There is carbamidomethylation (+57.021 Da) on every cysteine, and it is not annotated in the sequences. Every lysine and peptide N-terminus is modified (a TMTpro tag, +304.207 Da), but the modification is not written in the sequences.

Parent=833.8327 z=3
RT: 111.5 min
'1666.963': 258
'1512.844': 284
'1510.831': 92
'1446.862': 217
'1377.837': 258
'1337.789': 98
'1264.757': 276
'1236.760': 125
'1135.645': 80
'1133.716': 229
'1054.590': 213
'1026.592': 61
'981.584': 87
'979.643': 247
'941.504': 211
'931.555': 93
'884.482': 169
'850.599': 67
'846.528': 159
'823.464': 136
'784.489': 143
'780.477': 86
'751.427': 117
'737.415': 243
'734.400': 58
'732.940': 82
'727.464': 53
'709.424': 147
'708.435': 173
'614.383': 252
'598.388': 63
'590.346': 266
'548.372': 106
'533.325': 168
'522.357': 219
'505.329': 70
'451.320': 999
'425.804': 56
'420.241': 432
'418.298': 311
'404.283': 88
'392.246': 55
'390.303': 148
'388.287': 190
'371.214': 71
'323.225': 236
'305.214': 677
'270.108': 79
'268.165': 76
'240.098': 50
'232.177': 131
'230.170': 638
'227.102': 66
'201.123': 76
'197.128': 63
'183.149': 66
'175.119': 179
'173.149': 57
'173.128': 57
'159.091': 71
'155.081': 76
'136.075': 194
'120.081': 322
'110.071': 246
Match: LKEPGMLSLVDWAK
Confidence: 0.99
Modified residues: only the fixed ones; Calculated monoisotopic mass: 2498.4752 Da; Precursor mass error: +0.4 ppm; Share of listed intensity explained: 39%; Bond coverage: 11 of 13; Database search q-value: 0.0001; Neutral mass: 2498.476 Da; Order not shown by the fragments: P4-G5, L9-V10
Fragment assignments: 159.091 -> imm(W), 305.214 -> intact tag, 390.303 -> a1, 418.298 -> b1, 425.804 -> b2^2, 451.320 -> y1, 505.329 -> y2-17, 522.357 -> y2, 708.435 -> y3, 732.940 -> b8^2, 780.477 -> b9-18^2, 823.464 -> y4, 850.599 -> b2, 979.643 -> b3, 1133.716 -> b5, 1236.760 -> a6, 1264.757 -> b6, 1377.837 -> b7, 1446.862 -> b8-18
Likely also present: DLGFFGIYK, 2+, precursor 834.49. Ions: 533.325 -> b2, 590.346 -> b3, 614.383 -> y2, 727.464 -> y3, 737.415 -> b4, 784.489 -> y4, 884.482 -> b5, 931.555 -> y5, 941.504 -> b6, 1054.590 -> b7, 1135.645 -> y7

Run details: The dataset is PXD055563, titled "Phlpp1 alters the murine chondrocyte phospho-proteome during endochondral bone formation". The sample derives from Mus musculus. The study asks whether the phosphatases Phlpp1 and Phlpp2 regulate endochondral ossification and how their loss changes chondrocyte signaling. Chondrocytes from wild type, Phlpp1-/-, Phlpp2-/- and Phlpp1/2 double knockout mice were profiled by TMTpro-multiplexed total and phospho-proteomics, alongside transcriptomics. Experimental condition: material: chondrocytes; extract: total protein (unenriched); fraction: 08. The digestion used trypsin. Spectra from Orbitrap Fusion Lumos.